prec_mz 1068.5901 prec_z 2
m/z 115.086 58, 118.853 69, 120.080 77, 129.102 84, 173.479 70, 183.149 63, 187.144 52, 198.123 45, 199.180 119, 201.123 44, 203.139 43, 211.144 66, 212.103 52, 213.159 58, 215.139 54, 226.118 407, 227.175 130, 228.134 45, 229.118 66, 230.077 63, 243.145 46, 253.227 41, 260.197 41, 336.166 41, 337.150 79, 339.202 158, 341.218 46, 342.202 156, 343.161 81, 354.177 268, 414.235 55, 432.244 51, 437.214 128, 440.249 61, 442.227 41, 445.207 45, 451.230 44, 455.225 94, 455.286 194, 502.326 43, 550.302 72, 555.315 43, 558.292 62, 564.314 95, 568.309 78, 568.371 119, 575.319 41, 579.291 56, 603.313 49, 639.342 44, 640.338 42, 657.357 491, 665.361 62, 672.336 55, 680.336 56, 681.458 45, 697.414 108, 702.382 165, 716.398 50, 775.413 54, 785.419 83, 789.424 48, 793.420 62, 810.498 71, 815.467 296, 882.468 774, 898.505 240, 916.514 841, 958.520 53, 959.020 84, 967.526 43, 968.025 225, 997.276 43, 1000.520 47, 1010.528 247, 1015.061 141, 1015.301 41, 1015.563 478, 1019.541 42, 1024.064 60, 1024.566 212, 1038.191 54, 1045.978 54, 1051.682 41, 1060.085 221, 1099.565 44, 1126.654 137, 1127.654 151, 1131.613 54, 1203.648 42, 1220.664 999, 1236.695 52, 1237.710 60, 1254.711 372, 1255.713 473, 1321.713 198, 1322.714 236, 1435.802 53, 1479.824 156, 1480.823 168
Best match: VLFDGGLLTPLQPQPQQTLA 0.99
Chemical formula: C98H158N24O29
Explained intensity: 68%
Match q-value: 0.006
Species: Homo sapiens
Residues whose order the peaks leave open: V1-L2, F3-L7, P10-L11, P15-Q16, Q17-T18, L19-A20
Fragment assignments:
- y2, 203.139
- y4, 432.244
- y6, 657.357
- y7, 785.419
- y8, 882.468
- y9, 1010.528
- y11, 1220.664
- y12, 1321.713
- b2, 213.159
- b7, 702.382
- b8, 815.467
- b9, 916.514
- b11, 1126.654
- b12, 1254.711
- b14, 1479.824
- y4-H2O, 414.235
- y6-H2O, 639.342
- y11-NH3, 1203.648
- b9-H2O, 898.505
- b12-H2O, 1236.695
- parent-NH3^2, 1060.085
- internal-PL-CO, 183.149
- internal-LT-CO, 187.144
- internal-QP-CO, 198.123
- internal-LL-CO, 199.180
- internal-PL, 211.144
- internal-LT, 215.139
- internal-QP, 226.118
- internal-LL, 227.175
- internal-GGL, 228.134
- internal-DGG, 230.077
- internal-PLQ, 339.202
- internal-GGLL, 341.218
- internal-DGGL, 343.161
- internal-QPQ, 354.177
- internal-TPLQ, 440.249
- internal-QPQP, 451.230
- internal-PQQT, 455.225
- internal-PLQPQ, 564.314
- internal-PQQTL, 568.309
- internal-PQPQQ, 579.291
- internal-PQPQQT, 680.336
- imm(F), 120.080
- b11 iso1, 1127.654
- b12 iso1, 1255.713
- y12 iso1, 1322.714
- b14 iso1, 1480.823

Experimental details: Sample organism: Homo sapiens. The sample: run type: fraction series; strain: SK-N-MC expressing HLA-A*02:01; material: cells; health: Ewing sarcoma; treatment: interferon gamma; dose: 100 IU/mL; time: 24 h; extract: HLA class I peptides (bb7.2 immunoprecipitation); fraction: 7. The peptides were not produced by a protease digestion step. MS2 spectra: HCD, acquired on Orbitrap Fusion.